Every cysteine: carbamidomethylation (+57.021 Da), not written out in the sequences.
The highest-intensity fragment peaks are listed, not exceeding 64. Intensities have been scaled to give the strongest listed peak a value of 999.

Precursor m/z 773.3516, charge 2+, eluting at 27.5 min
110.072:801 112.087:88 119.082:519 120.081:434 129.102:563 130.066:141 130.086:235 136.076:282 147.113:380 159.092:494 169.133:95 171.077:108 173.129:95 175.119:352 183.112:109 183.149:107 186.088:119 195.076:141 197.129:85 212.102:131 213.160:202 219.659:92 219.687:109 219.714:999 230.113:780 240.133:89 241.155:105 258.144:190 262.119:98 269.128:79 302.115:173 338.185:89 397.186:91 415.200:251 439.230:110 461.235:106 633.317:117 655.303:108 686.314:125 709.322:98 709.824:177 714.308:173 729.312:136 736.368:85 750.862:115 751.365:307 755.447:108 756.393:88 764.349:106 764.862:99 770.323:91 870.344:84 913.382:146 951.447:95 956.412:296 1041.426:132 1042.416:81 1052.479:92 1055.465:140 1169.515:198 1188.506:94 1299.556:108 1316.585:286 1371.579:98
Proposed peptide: TQFNVWDTAGQEK, carrying a sodium ion in place of a proton (+21.982 Da) at an undetermined site (confidence 90%)
Source protein: GTP-binding nuclear protein Ran (P38545)
Protein positions: 58-70
Taxon: Plasmodium falciparum
Assignments:
b2	230.113
y1-H2O	129.102
immonium W	159.092
immonium F	120.081
y1	147.113
y8	956.412
y11	1316.585
y1-NH3	130.086
y10	1169.515
y2-H2O	258.144
y12-NH3^2	714.308
b7	913.382
y9	1055.465
b2-H2O	212.102
y6	633.317
y11-NH3	1299.556
parent-H2O^2	764.349
y4	461.235
y7	770.323

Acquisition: Species: Plasmodium falciparum 3D7. Experimental condition: material: asexual blood-stage parasites (saponin-isolated); genotype: PfCullin-2-cDDHA knock-in (HA-tagged); treatment: bait PfCullin-2-HA; extract: anti-HA immunoprecipitate. Protein cleavage by trypsin. Fragmentation was carried out by HCD, with Q Exactive HF as the instrument.